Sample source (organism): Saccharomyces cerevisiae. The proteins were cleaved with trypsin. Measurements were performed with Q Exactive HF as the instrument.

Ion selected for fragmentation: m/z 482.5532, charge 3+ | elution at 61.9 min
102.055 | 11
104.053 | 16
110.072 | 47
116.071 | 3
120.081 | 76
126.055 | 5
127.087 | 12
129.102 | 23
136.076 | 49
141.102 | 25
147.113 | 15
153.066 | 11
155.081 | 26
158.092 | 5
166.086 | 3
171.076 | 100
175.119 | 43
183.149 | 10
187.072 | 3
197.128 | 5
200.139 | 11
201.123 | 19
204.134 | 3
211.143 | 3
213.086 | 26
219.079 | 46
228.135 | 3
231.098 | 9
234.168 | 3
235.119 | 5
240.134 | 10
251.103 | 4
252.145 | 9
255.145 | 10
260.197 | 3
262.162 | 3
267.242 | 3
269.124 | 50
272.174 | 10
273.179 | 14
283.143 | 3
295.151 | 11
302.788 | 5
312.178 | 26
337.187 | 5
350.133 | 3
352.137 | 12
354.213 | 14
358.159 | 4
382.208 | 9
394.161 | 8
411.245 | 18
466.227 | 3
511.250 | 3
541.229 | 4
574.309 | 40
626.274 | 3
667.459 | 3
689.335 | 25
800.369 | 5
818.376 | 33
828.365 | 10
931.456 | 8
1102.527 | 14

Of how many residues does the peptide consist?
Residue count: 12.

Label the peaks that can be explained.
102.055 Imm-E; 104.053 Imm-M; 110.072 Imm-H; 136.076 Imm-Y; 158.092 y_1-NH3; 175.119 y_1; 219.079 a_2; 269.124 PGN internal; 295.151 y_2-NH3; 312.178 y_2; 358.159 IED internal; 382.208 PGNI internal; 411.245 y_3; 511.250 PGNIE internal; 574.309 y_4; 626.274 PGNIED internal; 689.335 y_5; 800.369 y_6-H2O; 818.376 y_6; 931.456 y_7; 1102.527 y_9

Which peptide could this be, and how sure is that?
1) DMPGNIEDYVHR (0.99)

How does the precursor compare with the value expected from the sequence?
Theoretical m/z = 482.5541, thus error = -1.9 ppm.

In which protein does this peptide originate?
ATP-dependent RNA helicase DBP2 (DBP2, P24783), residues 436 to 447.